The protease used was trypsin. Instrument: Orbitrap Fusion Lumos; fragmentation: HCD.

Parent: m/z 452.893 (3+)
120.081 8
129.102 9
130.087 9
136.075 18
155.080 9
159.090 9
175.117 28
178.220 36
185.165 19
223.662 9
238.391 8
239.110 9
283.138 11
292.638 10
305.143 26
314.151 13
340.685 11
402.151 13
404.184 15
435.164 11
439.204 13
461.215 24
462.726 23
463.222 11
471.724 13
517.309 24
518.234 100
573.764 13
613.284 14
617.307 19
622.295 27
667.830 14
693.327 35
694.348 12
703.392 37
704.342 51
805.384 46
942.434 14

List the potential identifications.
LPGFHTSVGGGGDR - near certain, 99%

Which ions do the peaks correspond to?
120.081 (immonium F) | 155.080 (PG internal) | 175.117 (y1) | 404.184 (y4) | 461.215 (y5) | 462.726 (y10-18(2+)) | 471.724 (y10(2+)) | 518.234 (y6) | 573.764 (y12(2+)) | 613.284 (y13-18(2+)) | 617.307 (y7) | 622.295 (y13(2+)) | 704.342 (y8) | 805.384 (y9) | 942.434 (y10)

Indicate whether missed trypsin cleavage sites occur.
Count: 0.